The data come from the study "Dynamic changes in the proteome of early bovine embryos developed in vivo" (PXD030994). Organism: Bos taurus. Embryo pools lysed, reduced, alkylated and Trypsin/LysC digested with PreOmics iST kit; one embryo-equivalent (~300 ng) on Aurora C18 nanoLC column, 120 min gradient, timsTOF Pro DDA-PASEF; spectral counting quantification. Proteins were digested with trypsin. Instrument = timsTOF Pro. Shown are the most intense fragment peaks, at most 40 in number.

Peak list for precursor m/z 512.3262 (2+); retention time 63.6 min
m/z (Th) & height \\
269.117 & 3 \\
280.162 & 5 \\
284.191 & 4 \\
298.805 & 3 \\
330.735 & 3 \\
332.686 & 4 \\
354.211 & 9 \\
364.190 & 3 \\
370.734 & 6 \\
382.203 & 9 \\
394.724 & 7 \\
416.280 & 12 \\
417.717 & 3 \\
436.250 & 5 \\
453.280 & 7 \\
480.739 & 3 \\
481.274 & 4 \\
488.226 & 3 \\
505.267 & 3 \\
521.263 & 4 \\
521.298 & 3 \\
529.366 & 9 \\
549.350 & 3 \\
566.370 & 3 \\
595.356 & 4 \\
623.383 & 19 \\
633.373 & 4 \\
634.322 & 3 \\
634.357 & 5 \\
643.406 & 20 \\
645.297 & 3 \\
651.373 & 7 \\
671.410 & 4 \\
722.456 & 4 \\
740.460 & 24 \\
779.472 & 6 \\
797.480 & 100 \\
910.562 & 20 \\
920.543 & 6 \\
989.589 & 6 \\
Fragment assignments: 284.191 (b3), 370.734 (y7++), 382.203 (int. LGPN), 416.280 (y4), 481.274 (int. PNLVG), 529.366 (y5), 643.406 (y6), 740.460 (y7), 797.480 (y8), 910.562 (y9)
Proposed peptide: LLGPNLVGLK
Estimated probability: 0.99
Next best: none
Modifications: none | Formula: C48H86N12O12 | Theoretical neutral mass: 1022.6488 Da | Precursor mass error: -10.7 ppm | Share of listed intensity explained: 59% | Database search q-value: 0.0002 | Source protein: Mesothelin (MSLN, A6QP39) | Organism: Bos taurus